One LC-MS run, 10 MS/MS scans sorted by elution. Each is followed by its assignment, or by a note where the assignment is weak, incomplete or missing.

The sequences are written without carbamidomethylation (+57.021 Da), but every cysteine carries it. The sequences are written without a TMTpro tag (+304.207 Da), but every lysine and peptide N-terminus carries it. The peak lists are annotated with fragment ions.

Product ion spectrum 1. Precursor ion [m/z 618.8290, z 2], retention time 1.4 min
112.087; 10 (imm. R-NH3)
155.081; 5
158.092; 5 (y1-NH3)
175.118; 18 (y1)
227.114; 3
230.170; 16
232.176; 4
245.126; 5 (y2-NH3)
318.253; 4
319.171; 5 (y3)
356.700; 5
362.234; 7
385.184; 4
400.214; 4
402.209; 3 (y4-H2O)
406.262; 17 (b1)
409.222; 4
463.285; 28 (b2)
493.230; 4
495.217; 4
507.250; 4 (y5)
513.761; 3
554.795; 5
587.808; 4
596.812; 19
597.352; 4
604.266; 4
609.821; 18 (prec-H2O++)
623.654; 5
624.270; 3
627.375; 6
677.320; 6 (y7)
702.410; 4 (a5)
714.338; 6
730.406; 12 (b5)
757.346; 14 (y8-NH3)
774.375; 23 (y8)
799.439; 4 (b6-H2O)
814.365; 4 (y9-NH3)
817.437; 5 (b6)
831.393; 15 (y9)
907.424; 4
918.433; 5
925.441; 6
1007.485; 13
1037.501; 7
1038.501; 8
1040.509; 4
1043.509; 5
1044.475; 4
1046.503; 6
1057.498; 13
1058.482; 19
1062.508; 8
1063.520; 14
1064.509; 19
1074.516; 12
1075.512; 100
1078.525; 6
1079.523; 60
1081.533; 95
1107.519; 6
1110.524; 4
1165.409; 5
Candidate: TGPP[Oxidation]GSTGSR (0.75)

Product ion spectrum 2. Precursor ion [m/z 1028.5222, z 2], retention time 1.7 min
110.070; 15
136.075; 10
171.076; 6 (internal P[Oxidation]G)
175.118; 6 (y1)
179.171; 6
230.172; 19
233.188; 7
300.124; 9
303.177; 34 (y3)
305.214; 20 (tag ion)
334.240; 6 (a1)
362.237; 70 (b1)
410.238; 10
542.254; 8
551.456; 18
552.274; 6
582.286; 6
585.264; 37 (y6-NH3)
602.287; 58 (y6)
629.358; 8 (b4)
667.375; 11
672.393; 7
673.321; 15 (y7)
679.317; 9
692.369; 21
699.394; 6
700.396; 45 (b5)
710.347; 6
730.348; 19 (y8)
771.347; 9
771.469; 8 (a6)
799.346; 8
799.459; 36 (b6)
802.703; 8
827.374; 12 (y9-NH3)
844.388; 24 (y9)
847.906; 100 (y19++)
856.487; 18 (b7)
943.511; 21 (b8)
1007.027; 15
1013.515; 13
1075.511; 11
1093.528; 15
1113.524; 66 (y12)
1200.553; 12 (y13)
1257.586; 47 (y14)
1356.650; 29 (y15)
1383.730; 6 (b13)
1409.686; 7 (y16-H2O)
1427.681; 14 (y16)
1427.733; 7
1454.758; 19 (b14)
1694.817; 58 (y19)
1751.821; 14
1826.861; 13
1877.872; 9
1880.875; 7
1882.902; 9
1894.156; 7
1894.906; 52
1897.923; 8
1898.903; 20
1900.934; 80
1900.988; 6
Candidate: GPP[Oxidation]GAVGSP[Oxidation]GVNGAP[Oxidation]GEAGR (0.70)

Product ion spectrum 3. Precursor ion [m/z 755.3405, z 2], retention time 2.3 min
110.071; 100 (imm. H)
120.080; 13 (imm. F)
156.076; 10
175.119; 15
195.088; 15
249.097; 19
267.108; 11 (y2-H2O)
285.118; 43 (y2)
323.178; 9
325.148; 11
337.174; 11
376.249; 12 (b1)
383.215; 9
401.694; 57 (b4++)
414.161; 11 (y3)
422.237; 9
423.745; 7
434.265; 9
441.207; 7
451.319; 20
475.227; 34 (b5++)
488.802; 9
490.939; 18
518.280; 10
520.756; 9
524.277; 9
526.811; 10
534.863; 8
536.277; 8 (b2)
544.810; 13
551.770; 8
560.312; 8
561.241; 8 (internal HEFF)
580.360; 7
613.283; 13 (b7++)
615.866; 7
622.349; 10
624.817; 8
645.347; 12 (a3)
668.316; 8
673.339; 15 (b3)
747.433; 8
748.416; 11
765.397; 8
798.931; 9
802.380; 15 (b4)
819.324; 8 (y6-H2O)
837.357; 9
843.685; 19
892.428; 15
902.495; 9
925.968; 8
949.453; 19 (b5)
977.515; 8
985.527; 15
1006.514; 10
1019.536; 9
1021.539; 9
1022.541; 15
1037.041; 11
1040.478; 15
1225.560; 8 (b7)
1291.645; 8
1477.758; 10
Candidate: ACHEFFEHE (0.99)

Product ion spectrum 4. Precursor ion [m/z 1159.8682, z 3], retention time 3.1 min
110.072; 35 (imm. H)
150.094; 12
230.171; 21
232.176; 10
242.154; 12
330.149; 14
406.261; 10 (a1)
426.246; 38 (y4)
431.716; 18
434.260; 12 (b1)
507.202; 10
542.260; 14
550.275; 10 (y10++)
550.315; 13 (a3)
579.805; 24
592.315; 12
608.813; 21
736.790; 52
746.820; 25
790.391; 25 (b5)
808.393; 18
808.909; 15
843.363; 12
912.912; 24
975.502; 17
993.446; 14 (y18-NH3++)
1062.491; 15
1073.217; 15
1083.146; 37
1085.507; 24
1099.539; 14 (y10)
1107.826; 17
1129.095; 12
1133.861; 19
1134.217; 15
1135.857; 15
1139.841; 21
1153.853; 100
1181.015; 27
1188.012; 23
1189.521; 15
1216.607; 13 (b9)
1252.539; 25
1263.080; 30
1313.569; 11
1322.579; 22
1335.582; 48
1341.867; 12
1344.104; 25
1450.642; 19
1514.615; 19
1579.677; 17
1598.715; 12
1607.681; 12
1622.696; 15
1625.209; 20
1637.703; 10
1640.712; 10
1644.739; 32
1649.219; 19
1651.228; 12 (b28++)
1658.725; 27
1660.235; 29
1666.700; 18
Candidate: EGSPDALQNPCYIGTHGCDTNAACRPGPR isolated at M+2 (0.60)

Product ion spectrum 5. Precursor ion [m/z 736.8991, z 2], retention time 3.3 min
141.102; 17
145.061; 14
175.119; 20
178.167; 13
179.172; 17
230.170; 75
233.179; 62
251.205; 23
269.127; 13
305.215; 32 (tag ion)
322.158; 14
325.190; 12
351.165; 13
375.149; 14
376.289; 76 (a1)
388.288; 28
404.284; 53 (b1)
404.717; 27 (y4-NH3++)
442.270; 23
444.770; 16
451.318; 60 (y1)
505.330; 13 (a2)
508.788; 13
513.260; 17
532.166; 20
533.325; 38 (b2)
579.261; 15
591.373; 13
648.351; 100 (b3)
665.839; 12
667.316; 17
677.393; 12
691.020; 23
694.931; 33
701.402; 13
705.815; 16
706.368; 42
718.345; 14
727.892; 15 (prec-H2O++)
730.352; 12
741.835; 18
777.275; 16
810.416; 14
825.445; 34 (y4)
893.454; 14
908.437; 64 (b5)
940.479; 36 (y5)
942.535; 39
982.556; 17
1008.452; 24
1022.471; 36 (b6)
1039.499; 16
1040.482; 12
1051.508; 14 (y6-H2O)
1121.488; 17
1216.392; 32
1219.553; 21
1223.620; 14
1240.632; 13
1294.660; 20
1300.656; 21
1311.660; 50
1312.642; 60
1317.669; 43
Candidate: VEDMENK (0.90)

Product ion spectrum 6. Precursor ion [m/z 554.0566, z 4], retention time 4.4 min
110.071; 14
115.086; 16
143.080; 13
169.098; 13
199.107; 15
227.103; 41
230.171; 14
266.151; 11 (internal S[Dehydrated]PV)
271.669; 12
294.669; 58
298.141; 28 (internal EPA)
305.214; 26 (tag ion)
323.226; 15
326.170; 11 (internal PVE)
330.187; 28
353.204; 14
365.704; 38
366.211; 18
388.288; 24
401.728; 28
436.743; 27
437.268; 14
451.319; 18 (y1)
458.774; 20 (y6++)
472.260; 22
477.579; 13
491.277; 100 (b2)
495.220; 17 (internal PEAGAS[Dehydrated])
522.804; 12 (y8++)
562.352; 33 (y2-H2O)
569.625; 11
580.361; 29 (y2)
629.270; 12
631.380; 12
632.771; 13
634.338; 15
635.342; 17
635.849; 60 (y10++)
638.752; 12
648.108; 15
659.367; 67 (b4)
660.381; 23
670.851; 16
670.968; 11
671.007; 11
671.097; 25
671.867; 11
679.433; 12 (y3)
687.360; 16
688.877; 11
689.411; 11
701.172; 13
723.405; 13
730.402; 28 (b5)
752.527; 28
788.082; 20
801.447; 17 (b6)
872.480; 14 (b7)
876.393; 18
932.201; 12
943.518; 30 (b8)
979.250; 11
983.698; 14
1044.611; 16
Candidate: GEPAAAAAPEAGAS[Dehydrated]PVEK (0.75) or GEPAAAAAPE[Dehydrated]AGASPVEK (0.05)
Localization is not certain.

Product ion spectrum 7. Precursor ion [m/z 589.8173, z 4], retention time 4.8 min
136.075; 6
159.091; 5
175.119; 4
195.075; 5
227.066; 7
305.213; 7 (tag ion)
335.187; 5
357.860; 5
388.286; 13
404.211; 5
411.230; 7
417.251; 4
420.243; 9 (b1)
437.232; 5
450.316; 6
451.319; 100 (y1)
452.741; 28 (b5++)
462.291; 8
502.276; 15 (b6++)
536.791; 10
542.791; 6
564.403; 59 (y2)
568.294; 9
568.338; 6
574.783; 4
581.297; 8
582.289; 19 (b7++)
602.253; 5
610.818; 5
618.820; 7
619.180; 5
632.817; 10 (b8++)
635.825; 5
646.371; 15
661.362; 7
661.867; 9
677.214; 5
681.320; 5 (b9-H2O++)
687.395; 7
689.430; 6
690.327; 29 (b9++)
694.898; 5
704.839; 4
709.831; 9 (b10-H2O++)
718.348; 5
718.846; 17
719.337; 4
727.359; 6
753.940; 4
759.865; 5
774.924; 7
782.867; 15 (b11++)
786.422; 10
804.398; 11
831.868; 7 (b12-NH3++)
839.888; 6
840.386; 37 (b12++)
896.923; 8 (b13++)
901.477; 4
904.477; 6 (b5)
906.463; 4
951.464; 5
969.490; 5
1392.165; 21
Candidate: DRVNDVCTN[Deamidated]GQDLIK (0.98)

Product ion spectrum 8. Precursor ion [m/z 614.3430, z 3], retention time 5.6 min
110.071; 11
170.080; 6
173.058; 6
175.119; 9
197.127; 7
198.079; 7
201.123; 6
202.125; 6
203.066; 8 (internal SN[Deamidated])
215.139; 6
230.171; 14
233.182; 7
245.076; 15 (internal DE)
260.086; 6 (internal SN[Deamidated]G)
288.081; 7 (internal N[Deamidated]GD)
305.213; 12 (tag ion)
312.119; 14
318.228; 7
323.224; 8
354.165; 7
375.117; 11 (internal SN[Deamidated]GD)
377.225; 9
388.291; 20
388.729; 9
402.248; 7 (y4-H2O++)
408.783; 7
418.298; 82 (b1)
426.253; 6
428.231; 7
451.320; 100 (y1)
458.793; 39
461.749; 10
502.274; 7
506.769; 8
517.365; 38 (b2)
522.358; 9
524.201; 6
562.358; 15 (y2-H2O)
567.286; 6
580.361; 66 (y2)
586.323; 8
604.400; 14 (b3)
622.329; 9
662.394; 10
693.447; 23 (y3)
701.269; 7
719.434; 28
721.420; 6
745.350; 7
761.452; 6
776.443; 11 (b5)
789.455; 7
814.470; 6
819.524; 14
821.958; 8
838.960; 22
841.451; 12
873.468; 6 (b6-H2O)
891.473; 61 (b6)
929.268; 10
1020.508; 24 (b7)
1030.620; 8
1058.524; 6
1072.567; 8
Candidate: IVSN[Deamidated]GDEQLEK (0.99)

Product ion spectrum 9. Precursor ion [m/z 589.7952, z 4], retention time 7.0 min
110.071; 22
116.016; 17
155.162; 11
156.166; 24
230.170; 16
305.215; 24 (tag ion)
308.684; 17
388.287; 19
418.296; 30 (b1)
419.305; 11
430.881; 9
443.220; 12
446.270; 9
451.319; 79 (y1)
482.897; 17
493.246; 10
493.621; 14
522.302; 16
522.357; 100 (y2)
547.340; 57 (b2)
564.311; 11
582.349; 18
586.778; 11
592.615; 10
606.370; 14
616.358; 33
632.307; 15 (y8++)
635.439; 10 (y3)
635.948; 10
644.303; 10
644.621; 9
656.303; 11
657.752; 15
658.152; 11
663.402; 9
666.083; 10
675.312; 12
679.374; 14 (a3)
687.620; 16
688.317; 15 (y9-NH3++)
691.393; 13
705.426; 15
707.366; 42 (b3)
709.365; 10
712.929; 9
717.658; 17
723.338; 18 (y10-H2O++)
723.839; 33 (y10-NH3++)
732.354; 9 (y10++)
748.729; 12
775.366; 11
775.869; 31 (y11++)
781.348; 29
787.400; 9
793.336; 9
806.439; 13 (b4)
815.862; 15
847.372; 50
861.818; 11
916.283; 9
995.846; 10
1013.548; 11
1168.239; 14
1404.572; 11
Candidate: IECVSAETTEDCIAK + a sodium ion in place of a proton (+21.982 Da) (site open) (0.90)

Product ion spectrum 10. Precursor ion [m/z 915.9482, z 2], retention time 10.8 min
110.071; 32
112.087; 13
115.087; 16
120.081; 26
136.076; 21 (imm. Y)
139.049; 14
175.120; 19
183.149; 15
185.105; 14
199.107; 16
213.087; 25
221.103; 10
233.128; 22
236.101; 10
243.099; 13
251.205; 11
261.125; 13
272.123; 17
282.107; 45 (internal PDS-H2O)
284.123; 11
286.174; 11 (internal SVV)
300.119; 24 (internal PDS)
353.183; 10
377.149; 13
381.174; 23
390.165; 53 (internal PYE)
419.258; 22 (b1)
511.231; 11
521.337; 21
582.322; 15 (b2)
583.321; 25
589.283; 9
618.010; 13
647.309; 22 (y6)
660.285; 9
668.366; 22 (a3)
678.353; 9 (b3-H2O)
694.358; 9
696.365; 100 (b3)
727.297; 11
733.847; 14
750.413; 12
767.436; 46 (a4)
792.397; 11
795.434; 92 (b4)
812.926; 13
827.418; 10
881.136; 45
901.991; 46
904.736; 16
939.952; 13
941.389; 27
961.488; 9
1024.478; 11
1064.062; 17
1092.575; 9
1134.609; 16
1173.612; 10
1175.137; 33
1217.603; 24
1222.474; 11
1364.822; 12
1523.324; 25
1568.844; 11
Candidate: NYNVPYEPDSVVM (0.55)

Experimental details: The sample under study is from Homo sapiens. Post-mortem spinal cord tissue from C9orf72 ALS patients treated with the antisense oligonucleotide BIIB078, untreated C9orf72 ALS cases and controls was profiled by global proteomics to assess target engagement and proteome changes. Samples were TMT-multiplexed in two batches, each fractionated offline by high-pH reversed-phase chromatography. Protein cleavage by trypsin. Fragmentation by HCD; spectra measured on Orbitrap Astral.